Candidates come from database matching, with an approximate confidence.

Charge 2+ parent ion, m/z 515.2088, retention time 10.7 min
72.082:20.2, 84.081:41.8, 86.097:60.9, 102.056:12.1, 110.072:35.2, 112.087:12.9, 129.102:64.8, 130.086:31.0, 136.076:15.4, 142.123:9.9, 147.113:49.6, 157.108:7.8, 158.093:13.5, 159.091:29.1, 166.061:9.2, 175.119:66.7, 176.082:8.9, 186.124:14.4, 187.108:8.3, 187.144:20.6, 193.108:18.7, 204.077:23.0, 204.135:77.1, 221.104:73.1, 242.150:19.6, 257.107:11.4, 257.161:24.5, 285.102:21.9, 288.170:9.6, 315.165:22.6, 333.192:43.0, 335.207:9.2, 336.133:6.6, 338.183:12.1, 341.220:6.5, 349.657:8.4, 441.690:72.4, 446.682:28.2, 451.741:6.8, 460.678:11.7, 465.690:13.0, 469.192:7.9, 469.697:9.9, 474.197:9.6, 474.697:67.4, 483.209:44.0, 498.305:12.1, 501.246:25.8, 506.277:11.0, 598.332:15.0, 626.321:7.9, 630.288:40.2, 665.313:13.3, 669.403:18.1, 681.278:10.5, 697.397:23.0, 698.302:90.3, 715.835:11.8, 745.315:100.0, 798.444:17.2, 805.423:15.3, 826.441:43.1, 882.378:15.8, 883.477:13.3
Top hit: M(ox)HDEYYR (firm)
Mods: oxidation on M1 | Chemical formula: C44H60N12O15S | Error: +0.8 ppm | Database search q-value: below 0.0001 | From protein: Threonine--tRNA ligase (thrS, Q0RTX6) | Position in protein: 424-430 | Organism: Frankia alni | Precursor neutral mass: 1028.403 Da | Residues whose order the peaks leave open: none
What each peak is:
72.082:20.2 unknown, 84.081:41.8 unknown, 86.097:60.9 unknown, 102.056:12.1 immonium E, 110.072:35.2 immonium H, 112.087:12.9 immonium R-NH3, 129.102:64.8 unknown, 130.086:31.0 unknown, 136.076:15.4 immonium Y, 142.123:9.9 unknown, 147.113:49.6 unknown, 157.108:7.8 y1-H2O, 158.093:13.5 y1-NH3, 159.091:29.1 unknown, 166.061:9.2 unknown, 175.119:66.7 y1, 176.082:8.9 unknown, 186.124:14.4 unknown, 187.108:8.3 unknown, 187.144:20.6 unknown, 193.108:18.7 unknown, 204.077:23.0 unknown, 204.135:77.1 unknown, 221.104:73.1 b2-CH4SO, 242.150:19.6 unknown, 257.107:11.4 a2, 257.161:24.5 unknown, 285.102:21.9 b2, 288.170:9.6 unknown, 315.165:22.6 unknown, 333.192:43.0 unknown, 335.207:9.2 unknown, 336.133:6.6 b3-CH4SO, 338.183:12.1 y2, 341.220:6.5 unknown, 349.657:8.4 unknown, 441.690:72.4 y6++, 446.682:28.2 unknown, 451.741:6.8 unknown, 460.678:11.7 unknown, 465.690:13.0 unknown, 469.192:7.9 unknown, 469.697:9.9 unknown, 474.197:9.6 unknown, 474.697:67.4 unknown, 483.209:44.0 precursor-CH4SO++, 498.305:12.1 unknown, 501.246:25.8 y3, 506.277:11.0 unknown, 598.332:15.0 unknown, 626.321:7.9 unknown, 630.288:40.2 y4, 665.313:13.3 unknown, 669.403:18.1 unknown, 681.278:10.5 unknown, 697.397:23.0 unknown, 698.302:90.3 unknown, 715.835:11.8 unknown, 745.315:100.0 y5, 798.444:17.2 unknown, 805.423:15.3 unknown, 826.441:43.1 unknown, 882.378:15.8 y6, 883.477:13.3 unknown

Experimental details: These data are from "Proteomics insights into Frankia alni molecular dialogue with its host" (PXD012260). Sample species: Frankia alni ACN14a. Proteomic profiling of the nitrogen-fixing actinobacterium Frankia alni ACN14a to define proteins involved in its molecular dialogue with its actinorhizal plant host. Experimental condition: strain: ACN14a. Proteins were cut into peptides with trypsin. Acquisition was done on Q Exactive.